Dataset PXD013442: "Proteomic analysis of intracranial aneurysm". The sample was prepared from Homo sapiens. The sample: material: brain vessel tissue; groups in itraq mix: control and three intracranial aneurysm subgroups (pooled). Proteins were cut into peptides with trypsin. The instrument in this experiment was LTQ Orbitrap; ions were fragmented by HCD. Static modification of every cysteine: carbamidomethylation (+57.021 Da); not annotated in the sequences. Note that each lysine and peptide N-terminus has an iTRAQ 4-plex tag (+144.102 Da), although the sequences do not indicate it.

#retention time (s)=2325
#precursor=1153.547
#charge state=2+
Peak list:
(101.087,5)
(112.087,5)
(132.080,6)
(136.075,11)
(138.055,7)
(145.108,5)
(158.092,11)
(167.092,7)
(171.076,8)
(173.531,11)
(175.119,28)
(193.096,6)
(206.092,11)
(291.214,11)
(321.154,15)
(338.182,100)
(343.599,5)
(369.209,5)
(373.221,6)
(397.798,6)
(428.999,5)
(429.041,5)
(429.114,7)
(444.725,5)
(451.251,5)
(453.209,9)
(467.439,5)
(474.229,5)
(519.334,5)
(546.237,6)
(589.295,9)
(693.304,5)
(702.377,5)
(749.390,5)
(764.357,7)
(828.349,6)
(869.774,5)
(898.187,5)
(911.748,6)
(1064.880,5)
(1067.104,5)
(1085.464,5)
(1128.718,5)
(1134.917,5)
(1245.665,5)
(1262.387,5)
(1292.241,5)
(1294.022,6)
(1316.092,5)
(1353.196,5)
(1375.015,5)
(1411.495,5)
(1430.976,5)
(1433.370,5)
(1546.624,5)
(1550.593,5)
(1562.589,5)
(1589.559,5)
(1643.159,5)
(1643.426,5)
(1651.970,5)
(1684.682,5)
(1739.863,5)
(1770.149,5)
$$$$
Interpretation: LDSELKNM[Oxidation]QDM[Oxidation]VEDYR (prob. 90%)
Monoisotopic mass: 2305.0810 Da
Share of listed intensity explained: 43%
Species: Homo sapiens
Precursor neutral mass: 2305.079 Da
Order taken from the database: L1-D2, S3-E4, K6-D10, M11-E13
Annotated peaks: 338.182 y2 | 175.119 y1 | 321.154 y2-NH3 | 158.092 y1-NH3 | 136.075 imm Y | 453.209 y3 | 589.295 b4 | 764.357 y6-CH4SO | 828.349 y6 | 373.221 b2 | 145.108 tag ion | 112.087 imm R-NH3 | 702.377 b5